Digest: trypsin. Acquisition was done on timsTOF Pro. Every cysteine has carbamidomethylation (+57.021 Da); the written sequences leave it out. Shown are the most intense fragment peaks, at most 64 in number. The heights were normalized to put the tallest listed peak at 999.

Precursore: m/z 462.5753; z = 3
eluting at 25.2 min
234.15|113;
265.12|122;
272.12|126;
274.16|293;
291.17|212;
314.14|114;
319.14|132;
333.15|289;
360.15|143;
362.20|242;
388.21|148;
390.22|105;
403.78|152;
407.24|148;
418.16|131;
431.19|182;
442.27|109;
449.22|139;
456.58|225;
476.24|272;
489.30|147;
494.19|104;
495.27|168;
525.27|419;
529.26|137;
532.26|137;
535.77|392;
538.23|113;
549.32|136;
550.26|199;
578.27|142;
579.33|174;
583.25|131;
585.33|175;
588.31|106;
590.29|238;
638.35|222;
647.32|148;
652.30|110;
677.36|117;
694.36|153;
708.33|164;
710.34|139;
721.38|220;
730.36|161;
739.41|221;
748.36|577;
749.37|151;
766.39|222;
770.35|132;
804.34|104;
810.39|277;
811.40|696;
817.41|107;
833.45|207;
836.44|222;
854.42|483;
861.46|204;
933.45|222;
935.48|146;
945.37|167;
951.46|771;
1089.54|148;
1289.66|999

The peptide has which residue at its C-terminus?
K = lysine.

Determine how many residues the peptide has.
13 residues long.

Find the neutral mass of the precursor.
1384.704 Da, from (m/z − 1.00728) × 3.

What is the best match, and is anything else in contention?
PTVHPDTLYAGSK
Confidence: confident

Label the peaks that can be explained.
234.15 y2 | 291.17 y3 | 314.14 internal-PDT | 362.20 y4 | 449.22 internal-VHPD | 476.24 y9²⁺ | 525.27 y5 | 535.77 y10-H2O²⁺ | 638.35 y6 | 647.32 b6 | 721.38 y7-H2O | 730.36 b7-H2O | 739.41 y7 | 748.36 b7 | 833.45 a8 | 854.42 y8 | 861.46 b8 | 951.46 y9

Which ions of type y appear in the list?
y2, y3, y4, y5, y6, y7, y8 and y9.

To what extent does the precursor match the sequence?
The error is +3.9 ppm, given a calculated m/z of 462.5735.

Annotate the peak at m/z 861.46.
m/z 861.46 is identified as b8, representing the first 8 residues (PTVHPDTL), charge 1+.